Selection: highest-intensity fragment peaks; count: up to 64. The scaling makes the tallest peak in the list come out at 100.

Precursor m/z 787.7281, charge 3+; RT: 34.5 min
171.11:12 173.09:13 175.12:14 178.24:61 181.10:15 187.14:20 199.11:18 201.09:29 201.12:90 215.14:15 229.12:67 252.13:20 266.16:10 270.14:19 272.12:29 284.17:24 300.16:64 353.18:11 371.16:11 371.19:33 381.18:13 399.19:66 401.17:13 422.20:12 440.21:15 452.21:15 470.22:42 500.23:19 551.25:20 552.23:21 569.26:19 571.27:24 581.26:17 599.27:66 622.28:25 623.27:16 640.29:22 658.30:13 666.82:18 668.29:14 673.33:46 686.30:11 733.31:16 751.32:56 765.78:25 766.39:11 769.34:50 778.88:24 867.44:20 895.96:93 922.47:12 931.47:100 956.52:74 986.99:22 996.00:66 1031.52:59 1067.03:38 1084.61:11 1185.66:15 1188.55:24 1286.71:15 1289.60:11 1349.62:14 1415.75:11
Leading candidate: DLAAEAGGNFETTKPGELYIHK [0.99]
PTMs: none; Calculated monoisotopic mass: 2360.1648 Da; Error: -1.0 ppm; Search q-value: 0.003; Organism: Homo sapiens; Measured neutral mass: 2360.162 Da; Specificity: one end was not made by the enzyme; Order taken from the database: D1-L2, G8-F10, P15-I20, H21-K22
Ion assignments:
171.11 12 unassigned
173.09 13 internal AE-CO
175.12 14 unassigned
178.24 61 unassigned
181.10 15 unassigned
187.14 20 unassigned
199.11 18 unassigned
201.09 29 internal AE
201.12 90 a2
215.14 15 unassigned
229.12 67 b2
252.13 20 unassigned
266.16 10 y2-H2O
270.14 19 unassigned
272.12 29 internal AAE
284.17 24 y2
300.16 64 b3
353.18 11 b4-H2O
371.16 11 unassigned
371.19 33 b4
381.18 13 unassigned
399.19 66 unassigned
401.17 13 unassigned
422.20 12 unassigned
440.21 15 unassigned
452.21 15 unassigned
470.22 42 unassigned
500.23 19 b5
551.25 20 unassigned
552.23 21 unassigned
569.26 19 unassigned
571.27 24 b6
581.26 17 unassigned
599.27 66 unassigned
622.28 25 unassigned
623.27 16 unassigned
640.29 22 unassigned
658.30 13 unassigned
666.82 18 unassigned
668.29 14 unassigned
673.33 46 unassigned
686.30 11 unassigned
733.31 16 unassigned
751.32 56 unassigned
765.78 25 unassigned
766.39 11 unassigned
769.34 50 unassigned
778.88 24 unassigned
867.44 20 y15^2
895.96 93 y16^2
922.47 12 y17-H2O^2
931.47 100 y17^2
956.52 74 y8
986.99 22 y18-H2O^2
996.00 66 y18^2
1031.52 59 y19^2
1067.03 38 y20^2
1084.61 11 y9
1185.66 15 y10
1188.55 24 unassigned
1286.71 15 y11
1289.60 11 unassigned
1349.62 14 unassigned
1415.75 11 y12

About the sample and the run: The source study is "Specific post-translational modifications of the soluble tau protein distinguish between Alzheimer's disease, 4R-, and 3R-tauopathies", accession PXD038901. The sample comes from Homo sapiens. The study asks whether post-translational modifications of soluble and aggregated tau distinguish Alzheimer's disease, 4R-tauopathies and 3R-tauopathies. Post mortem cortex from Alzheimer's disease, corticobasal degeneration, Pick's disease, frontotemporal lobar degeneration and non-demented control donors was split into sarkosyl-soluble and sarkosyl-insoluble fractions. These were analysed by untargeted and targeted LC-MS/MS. Experimental condition: material: post mortem brain cortex. The protease used was trypsin. The measurements used Orbitrap Fusion Lumos as the mass spectrometer and HCD for fragmentation.